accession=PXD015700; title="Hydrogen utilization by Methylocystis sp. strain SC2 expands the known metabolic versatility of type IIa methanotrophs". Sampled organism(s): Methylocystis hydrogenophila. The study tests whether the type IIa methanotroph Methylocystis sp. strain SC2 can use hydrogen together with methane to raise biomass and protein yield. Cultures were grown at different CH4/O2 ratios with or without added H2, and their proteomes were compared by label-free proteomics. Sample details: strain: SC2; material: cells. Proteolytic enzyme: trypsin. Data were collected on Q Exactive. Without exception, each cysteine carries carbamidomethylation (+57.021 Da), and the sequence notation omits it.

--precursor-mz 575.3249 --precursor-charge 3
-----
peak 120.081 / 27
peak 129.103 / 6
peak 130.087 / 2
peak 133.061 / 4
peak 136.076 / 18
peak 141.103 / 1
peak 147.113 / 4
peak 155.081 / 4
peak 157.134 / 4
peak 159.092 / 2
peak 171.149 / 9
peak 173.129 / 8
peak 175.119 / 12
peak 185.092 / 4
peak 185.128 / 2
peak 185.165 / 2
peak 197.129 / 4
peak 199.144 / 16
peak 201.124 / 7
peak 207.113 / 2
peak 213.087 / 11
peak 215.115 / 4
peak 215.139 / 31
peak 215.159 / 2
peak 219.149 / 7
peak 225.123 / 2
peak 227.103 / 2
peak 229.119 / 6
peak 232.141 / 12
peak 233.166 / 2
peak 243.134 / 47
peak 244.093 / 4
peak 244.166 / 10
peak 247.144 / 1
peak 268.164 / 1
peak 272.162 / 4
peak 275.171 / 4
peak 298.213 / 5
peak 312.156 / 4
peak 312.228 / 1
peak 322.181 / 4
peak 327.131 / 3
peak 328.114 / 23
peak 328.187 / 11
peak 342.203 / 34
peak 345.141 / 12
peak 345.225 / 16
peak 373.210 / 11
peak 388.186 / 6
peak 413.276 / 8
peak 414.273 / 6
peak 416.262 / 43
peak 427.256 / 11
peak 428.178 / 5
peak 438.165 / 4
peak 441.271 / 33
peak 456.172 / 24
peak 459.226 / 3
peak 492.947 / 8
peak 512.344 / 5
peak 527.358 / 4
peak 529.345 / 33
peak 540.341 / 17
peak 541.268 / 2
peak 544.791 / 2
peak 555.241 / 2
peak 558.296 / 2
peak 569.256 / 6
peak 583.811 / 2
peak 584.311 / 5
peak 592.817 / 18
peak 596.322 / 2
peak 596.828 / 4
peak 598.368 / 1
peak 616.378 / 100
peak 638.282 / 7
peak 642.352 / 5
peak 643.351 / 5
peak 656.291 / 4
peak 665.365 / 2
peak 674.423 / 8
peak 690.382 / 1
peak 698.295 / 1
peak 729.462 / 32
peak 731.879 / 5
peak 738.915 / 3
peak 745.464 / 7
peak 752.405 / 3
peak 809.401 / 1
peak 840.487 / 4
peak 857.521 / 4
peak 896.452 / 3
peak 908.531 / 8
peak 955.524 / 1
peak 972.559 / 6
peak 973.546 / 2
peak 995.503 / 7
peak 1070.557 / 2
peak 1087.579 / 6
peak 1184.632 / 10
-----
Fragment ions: 616.378: y(6), 243.134: b(2), 416.262: y(4), 342.203: b(3), 441.271: b(4), 529.345: y(5), 729.462: y(7), 215.139: a(2), 456.172: int. PDDQ, 328.114: int. PDD, 592.817: y(11)(2+), 540.341: b(5), 199.144: int. VV, 345.225: y(3), 175.119: y(1), 232.141: y(2), 328.187: int. EVV, 213.087: int. PD, 427.256: int. EVVV, 1184.632: y(11), 171.149: int. VV-28, 173.129: int. LS-28, 413.276: a(4), 995.503: b(9), 201.124: int. LS, 569.256: int. PDDQL, 1087.579: y(10), 229.119: int. EV, 642.352: y(12)(2+), 298.213: int. VVV, 512.344: a(5), 840.487: y(8)-17, 656.291: int. PDDQLS, 215.115: y(2)-17, 244.093: int. DQ, 197.129: int. VP, 185.092: int. PD-28, 157.134: int. LA-28, 857.521: y(8), 272.162: int. SLA, 312.156: int. VPD, 583.811: y(11)-18(2+), 225.123: b(2)-18, 1070.557: y(10)-17, 185.128: int. LA, 598.368: y(6)-18, 955.524: y(9)-17
Possible peptides: {"IEVVVPDDQLSLAIGR": "99%"}
PTMs: none
Elemental formula: C76H130N20O25
Mass error: +0.7 ppm
Bond coverage: 13 of 15